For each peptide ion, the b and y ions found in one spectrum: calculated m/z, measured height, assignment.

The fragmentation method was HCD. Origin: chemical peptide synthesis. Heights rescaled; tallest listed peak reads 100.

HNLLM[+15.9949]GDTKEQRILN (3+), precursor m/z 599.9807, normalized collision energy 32
mz 133.061 intens 38 <y1>
mz 239.642 intens 4 <b4 2+>
mz 246.145 intens 16 <y2>
mz 252.109 intens 99 <b2>
mz 313.160 intens 12 <b5 2+>
mz 365.193 intens 43 <b3>
mz 399.184 intens 1 <b7 2+>
mz 449.708 intens 5 <b8 2+>
mz 450.767 intens 30 <y7 2+>
mz 478.277 intens 47 <b4>
mz 501.291 intens 100 <y8 2+>
mz 515.330 intens 15 <y4>
mz 558.804 intens 3 <y9 2+>
mz 578.277 intens 6 <b10 2+>
mz 587.315 intens 9 <y10 2+>
mz 625.313 intens 11 <b5>
mz 643.389 intens 45 <y5>
mz 660.832 intens 16 <y11 2+>
mz 682.334 intens 5 <b6>
mz 717.375 intens 18 <y12 2+>
mz 720.357 intens 7 <b12 2+>
mz 772.431 intens 89 <y6>
mz 773.917 intens 24 <y13 2+>
mz 776.899 intens 7 <b13 2+>
mz 797.361 intens 44 <b7>
mz 830.938 intens 35 <y14 2+>
mz 833.441 intens 6 <b14 2+>
mz 898.409 intens 9 <b8>
mz 900.526 intens 14 <y7>
mz 1001.574 intens 11 <y8>
mz 1116.601 intens 2 <y9>
mz 1173.622 intens 12 <y10>
mz 1320.658 intens 4 <y11>
mz 1433.742 intens 1 <y12>

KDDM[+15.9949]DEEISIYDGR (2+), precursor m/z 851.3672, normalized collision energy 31
mz 175.119 intens 4 <y1>
mz 232.140 intens 100 <y2>
mz 244.129 intens 13 <b2>
mz 347.167 intens 15 <y3>
mz 359.156 intens 24 <b3>
mz 506.192 intens 3 <b4>
mz 510.231 intens 34 <y4>
mz 621.218 intens 15 <b5>
mz 623.315 intens 12 <y5>
mz 710.347 intens 66 <y6>
mz 750.261 intens 4 <b6>
mz 823.431 intens 37 <y7>
mz 879.304 intens 11 <b7>
mz 952.473 intens 35 <y8>
mz 992.388 intens 10 <b8>
mz 1079.420 intens 4 <b9>
mz 1081.516 intens 37 <y9>
mz 1192.504 intens 3 <b10>
mz 1196.543 intens 24 <y10>
mz 1343.578 intens 4 <y11>
mz 1458.605 intens 3 <y12>
mz 1470.594 intens 8 <b12>
mz 1573.632 intens 5 <y13>

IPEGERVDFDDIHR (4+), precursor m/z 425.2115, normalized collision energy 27
mz 156.593 intens 5 <y2 2+>
mz 175.119 intens 8 <y1>
mz 211.144 intens 2 <b2>
mz 213.135 intens 17 <y3 2+>
mz 270.648 intens 3 <y4 2+>
mz 312.178 intens 15 <y2>
mz 401.696 intens 3 <y6 2+>
mz 425.262 intens 16 <y3>
mz 453.553 intens 5 <y11 3+>
mz 496.567 intens 5 <y12 3+>
mz 528.918 intens 100 <y13 3+>
mz 540.289 intens 7 <y4>
mz 586.794 intens 3 <y9 2+>
mz 637.288 intens 4 <b11 2+>
mz 651.315 intens 1 <y10 2+>
mz 655.316 intens 3 <y5>
mz 679.826 intens 47 <y11 2+>
mz 744.347 intens 43 <y12 2+>
mz 802.384 intens 4 <y6>
mz 1273.570 intens 1 <b11>

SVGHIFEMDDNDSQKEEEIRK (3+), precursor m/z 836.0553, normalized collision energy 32
mz 147.113 intens 14 <y1>
mz 187.108 intens 10 <b2>
mz 244.129 intens 5 <b3>
mz 303.214 intens 11 <y2>
mz 381.188 intens 100 <b4>
mz 416.298 intens 35 <y3>
mz 494.272 intens 55 <b5>
mz 545.341 intens 18 <y4>
mz 573.809 intens 23 <y9 2+>
mz 631.323 intens 5 <y10 2+>
mz 641.341 intens 15 <b6>
mz 674.383 intens 31 <y5>
mz 688.344 intens 29 <y11 2+>
mz 745.858 intens 22 <y12 2+>
mz 770.383 intens 17 <b7>
mz 803.426 intens 61 <y6>
mz 868.891 intens 25 <y14 2+>
mz 901.424 intens 5 <b8>
mz 931.521 intens 36 <y7>
mz 933.413 intens 23 <y15 2+>
mz 981.413 intens 3 <b17 2+>
mz 1006.947 intens 98 <y16 2+>
mz 1016.451 intens 6 <b9>
mz 1045.934 intens 6 <b18 2+>
mz 1059.579 intens 10 <y8>
mz 1063.489 intens 49 <y17 2+>
mz 1131.478 intens 6 <b10>
mz 1146.611 intens 18 <y9>
mz 1160.529 intens 15 <y19 2+>
mz 1261.638 intens 6 <y10>
mz 1375.681 intens 7 <y11>
mz 1490.708 intens 6 <y12>
mz 1605.735 intens 4 <y13>

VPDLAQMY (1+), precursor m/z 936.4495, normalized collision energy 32
mz 182.081 intens 33 <y1>
mz 197.128 intens 19 <b2>
mz 312.155 intens 100 <b3>
mz 313.122 intens 21 <y2>
mz 425.239 intens 63 <b4>
mz 441.180 intens 11 <y3>
mz 496.277 intens 72 <b5>
mz 512.217 intens 3 <y4>
mz 624.335 intens 89 <b6>
mz 625.301 intens 2 <y5>
mz 755.376 intens 24 <b7>
mz 837.381 intens 19 <y7>

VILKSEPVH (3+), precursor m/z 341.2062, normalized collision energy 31
mz 156.077 intens 100 <y1>
mz 213.160 intens 2 <b2>
mz 255.145 intens 7 <y2>
mz 348.687 intens 13 <y6 2+>
mz 352.198 intens 52 <y3>
mz 461.771 intens 2 <y8 2+>
mz 481.241 intens 2 <y4>
mz 568.273 intens 32 <y5>
mz 696.367 intens 17 <y6>
mz 809.452 intens 3 <y7>

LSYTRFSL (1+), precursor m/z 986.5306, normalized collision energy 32
mz 465.234 intens 5 <b4>
mz 522.303 intens 7 <y4>
mz 621.336 intens 31 <b5>
mz 623.351 intens 3 <y5>
mz 768.404 intens 8 <b6>
mz 786.414 intens 7 <y6>
mz 855.436 intens 13 <b7>
mz 873.446 intens 100 <y7>

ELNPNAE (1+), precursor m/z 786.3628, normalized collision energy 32
mz 243.134 intens 6 <b2>
mz 333.140 intens 12 <y3>
mz 357.177 intens 11 <b3>
mz 430.193 intens 100 <y4>
mz 544.236 intens 10 <y5>
mz 639.310 intens 7 <b6>

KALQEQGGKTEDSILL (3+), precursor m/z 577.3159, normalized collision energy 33
mz 132.102 intens 100 <y1>
mz 200.139 intens 11 <b2>
mz 245.186 intens 85 <y2>
mz 313.223 intens 19 <b3>
mz 441.282 intens 10 <b4>
mz 470.764 intens 2 <b9 2+>
mz 521.288 intens 6 <b10 2+>
mz 570.325 intens 14 <b5>
mz 585.809 intens 22 <b11 2+>
mz 643.323 intens 26 <b12 2+>
mz 686.839 intens 31 <b13 2+>
mz 698.383 intens 13 <b6>
mz 743.381 intens 23 <b14 2+>
mz 755.405 intens 6 <b7>
mz 799.923 intens 3 <b15 2+>
mz 812.426 intens 9 <b8>
mz 940.521 intens 7 <b9>
mz 1041.569 intens 2 <b10>
mz 1170.611 intens 3 <b11>
mz 1285.638 intens 2 <b12>

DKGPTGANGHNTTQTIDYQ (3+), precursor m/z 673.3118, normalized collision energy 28
mz 147.076 intens 100 <y1>
mz 244.129 intens 14 <b2>
mz 301.151 intens 3 <b3>
mz 310.140 intens 36 <y2>
mz 425.167 intens 6 <y3>
mz 499.251 intens 3 <b5>
mz 525.242 intens 2 <b11 2+>
mz 538.251 intens 2 <y4>
mz 575.765 intens 4 <b12 2+>
mz 610.781 intens 1 <y10 2+>
mz 626.289 intens 7 <b13 2+>
mz 627.310 intens 4 <b7>
mz 690.319 intens 23 <b14 2+>
mz 731.831 intens 37 <y13 2+>
mz 740.842 intens 27 <b15 2+>
mz 741.353 intens 21 <b8>
mz 797.384 intens 13 <b16 2+>
mz 798.374 intens 4 <b9>
mz 854.898 intens 82 <b17 2+>
mz 935.433 intens 4 <b10>
mz 936.430 intens 10 <b18 2+>
mz 1049.476 intens 2 <b11>
mz 1251.571 intens 2 <b13>

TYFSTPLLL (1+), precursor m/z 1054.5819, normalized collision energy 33
mz 245.186 intens 44 <y2>
mz 265.118 intens 100 <b2>
mz 358.270 intens 5 <y3>
mz 412.187 intens 29 <b3>
mz 455.323 intens 72 <y4>
mz 499.219 intens 3 <b4>
mz 556.370 intens 5 <y5>
mz 810.403 intens 3 <b7>

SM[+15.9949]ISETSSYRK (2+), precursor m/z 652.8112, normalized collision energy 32
mz 147.113 intens 3 <y1>
mz 235.075 intens 100 <b2>
mz 303.214 intens 3 <y2>
mz 348.159 intens 17 <b3>
mz 371.198 intens 3 <y6 2+>
mz 435.191 intens 5 <b4>
mz 435.719 intens 2 <y7 2+>
mz 466.277 intens 3 <y3>
mz 479.235 intens 6 <y8 2+>
mz 535.777 intens 14 <y9 2+>
mz 553.309 intens 6 <y4>
mz 609.295 intens 4 <y10 2+>
mz 640.341 intens 16 <y5>
mz 741.389 intens 35 <y6>
mz 870.432 intens 27 <y7>
mz 957.464 intens 92 <y8>
mz 1070.548 intens 61 <y9>

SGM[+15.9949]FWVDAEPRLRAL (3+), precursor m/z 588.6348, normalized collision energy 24
mz 132.102 intens 3 <y1>
mz 145.061 intens 2 <b2>
mz 292.096 intens 23 <b3>
mz 363.243 intens 8 <y6 2+>
mz 427.764 intens 2 <y7 2+>
mz 439.165 intens 7 <b4>
mz 463.283 intens 14 <y8 2+>
mz 520.796 intens 19 <y9 2+>
mz 570.330 intens 55 <y10 2+>
mz 625.244 intens 6 <b5>
mz 663.370 intens 83 <y11 2+>
mz 724.312 intens 2 <b6>
mz 736.904 intens 100 <y12 2+>
mz 810.422 intens 7 <y13 2+>
mz 838.932 intens 1 <y14 2+>

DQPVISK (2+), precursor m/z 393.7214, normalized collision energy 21
mz 147.113 intens 1 <y1>
mz 234.145 intens 5 <y2>
mz 244.093 intens 40 <b2>
mz 272.179 intens 5 <y5 2+>
mz 347.229 intens 6 <y3>
mz 446.297 intens 2 <y4>
mz 543.350 intens 100 <y5>